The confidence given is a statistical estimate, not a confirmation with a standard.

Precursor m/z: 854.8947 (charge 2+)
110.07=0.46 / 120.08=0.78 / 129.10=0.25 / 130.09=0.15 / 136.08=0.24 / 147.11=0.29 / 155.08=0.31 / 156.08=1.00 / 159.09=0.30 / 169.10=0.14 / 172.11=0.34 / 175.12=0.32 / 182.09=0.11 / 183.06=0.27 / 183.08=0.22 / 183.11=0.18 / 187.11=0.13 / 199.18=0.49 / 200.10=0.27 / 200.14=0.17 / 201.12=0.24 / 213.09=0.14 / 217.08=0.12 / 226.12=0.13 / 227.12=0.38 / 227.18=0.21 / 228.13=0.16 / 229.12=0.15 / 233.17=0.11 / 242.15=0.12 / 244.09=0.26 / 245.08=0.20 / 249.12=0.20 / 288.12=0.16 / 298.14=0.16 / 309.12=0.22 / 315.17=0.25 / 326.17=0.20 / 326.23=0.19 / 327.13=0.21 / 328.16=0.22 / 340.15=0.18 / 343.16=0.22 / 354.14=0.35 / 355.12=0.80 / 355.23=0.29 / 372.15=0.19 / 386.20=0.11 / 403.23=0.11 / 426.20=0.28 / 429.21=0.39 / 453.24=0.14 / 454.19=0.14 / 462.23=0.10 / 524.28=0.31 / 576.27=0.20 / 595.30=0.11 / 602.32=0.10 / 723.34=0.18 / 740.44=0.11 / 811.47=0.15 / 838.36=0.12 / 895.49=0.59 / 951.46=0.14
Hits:
- QAGDVSEAIDFFTTAH: 99%
Mods: none
Formula: C75H109N19O27
Intensity explained: 44%
Bond coverage: 10 of 15
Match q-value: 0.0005
Neutral mass: 1707.775 Da
Residues the ladder does not order: Q1-A2, G3-D4, V5-A8
Fragment annotation:
110.07  imm(H)
120.08  imm(F)
156.08  y1
172.11  a2
182.09  b2-18
183.08  b2-17
200.10  b2
227.12  y2
244.09  AGD internal
288.12  SEA internal
328.16  y3
343.16  AGDV internal
354.14  b4-18
355.12  b4-17
372.15  b4
429.21  y4
454.19  b5-17
576.27  y5
723.34  y6
838.36  y7
951.46  y8

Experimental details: Organisms in this study: Spodoptera frugiperda and Trichoplusia ni. The sample: strain: Sf21; material: cells; extract: tryptic peptides, high pH reversed-phase prefractionated; method: MaxQuant Andromeda peak list, HCD FTMS. Protease used: trypsin. Where isotope peaks gave a fragment's charge, it was converted to its singly charged m/z.